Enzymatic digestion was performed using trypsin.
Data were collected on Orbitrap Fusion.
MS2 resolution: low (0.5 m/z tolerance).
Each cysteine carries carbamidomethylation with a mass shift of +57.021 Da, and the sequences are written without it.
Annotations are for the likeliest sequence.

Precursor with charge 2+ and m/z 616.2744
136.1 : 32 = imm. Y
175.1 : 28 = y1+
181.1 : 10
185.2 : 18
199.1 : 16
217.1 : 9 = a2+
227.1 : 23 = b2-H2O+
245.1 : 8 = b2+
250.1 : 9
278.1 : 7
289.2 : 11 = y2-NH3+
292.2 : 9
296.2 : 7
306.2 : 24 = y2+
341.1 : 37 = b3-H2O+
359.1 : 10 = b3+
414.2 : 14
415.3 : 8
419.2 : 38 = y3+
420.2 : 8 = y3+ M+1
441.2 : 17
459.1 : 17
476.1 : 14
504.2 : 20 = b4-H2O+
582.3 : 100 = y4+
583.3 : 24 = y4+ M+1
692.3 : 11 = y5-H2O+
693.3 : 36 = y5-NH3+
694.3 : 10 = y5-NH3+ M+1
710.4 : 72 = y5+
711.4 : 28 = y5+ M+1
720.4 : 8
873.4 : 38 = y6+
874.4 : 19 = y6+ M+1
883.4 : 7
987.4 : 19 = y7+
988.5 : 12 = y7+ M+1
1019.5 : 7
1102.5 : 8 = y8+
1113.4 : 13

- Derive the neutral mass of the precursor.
  Evaluating 2 × (m/z − 1.00728) gives 1230.534 Da.

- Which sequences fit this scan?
  EDNYQYLMR
P(correct): 99%

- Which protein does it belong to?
  Flavin reductase-like, FMN-binding (Tery_0302, Q119P3), residues 489 to 497.

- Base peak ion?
  The peak at m/z 582.3 is y4+: the last 4 residues (YLMR), charge 1+.